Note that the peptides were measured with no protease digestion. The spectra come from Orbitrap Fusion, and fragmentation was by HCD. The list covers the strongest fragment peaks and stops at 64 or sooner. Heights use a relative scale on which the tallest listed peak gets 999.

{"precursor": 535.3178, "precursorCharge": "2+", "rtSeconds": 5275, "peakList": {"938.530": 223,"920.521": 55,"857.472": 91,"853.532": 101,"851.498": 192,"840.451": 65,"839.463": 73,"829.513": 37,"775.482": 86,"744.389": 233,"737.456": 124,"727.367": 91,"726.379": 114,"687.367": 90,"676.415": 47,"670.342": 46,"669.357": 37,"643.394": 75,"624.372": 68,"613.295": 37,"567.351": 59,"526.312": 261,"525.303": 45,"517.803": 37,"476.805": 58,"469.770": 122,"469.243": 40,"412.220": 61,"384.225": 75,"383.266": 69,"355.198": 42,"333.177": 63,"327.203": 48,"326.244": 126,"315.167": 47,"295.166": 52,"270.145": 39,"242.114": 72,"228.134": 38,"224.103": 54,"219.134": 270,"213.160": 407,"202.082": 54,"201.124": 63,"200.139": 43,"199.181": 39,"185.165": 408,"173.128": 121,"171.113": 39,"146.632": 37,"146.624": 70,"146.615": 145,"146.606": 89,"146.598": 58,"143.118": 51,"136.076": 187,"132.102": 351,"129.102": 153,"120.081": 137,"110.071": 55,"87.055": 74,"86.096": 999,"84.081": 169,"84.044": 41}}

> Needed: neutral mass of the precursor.
That works out to 1068.621 Da: (m/z − 1.00728) × 2.

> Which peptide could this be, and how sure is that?
VLLGPSGLNSI
Estimated probability: 99%

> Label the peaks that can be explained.
- y1, 132.102
- y2, 219.134
- y3, 333.177
- y7, 687.367
- y8, 744.389
- y9, 857.472
- b2, 213.160
- b3, 326.244
- b4, 383.266
- b6, 567.351
- b7, 624.372
- b8, 737.456
- b9, 851.498
- b10, 938.530
- y2-H2O, 201.124
- y3-H2O, 315.167
- y7-H2O, 669.357
- y7-NH3, 670.342
- y8-H2O, 726.379
- y8-NH3, 727.367
- y9-H2O, 839.463
- y9-NH3, 840.451
- b10-H2O, 920.521
- a2, 185.165
- prec-H2O++, 526.312
- internal LG-CO, 143.118
- internal LG, 171.113
- internal LN-CO, 200.139
- internal NS, 202.082
- internal GPS-H2O, 224.103
- internal LN, 228.134
- internal GPS, 242.114
- internal LGPS, 355.198
- internal PSGLN, 469.243
- Imm-L/I, 86.096
- Imm-N, 87.055

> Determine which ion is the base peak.
The annotation at m/z 86.096 is Imm-L/I, which stands for the immonium ion of leucine or isoleucine.

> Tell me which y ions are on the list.
y1, y2, y3, y7, y8 and y9.

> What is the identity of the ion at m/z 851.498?
Ion b9 is the peak at m/z 851.498: the first 9 residues (VLLGPSGLN), charge 1+.

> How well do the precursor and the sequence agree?
Calculated m/z: 535.3162; error: +2.9 ppm.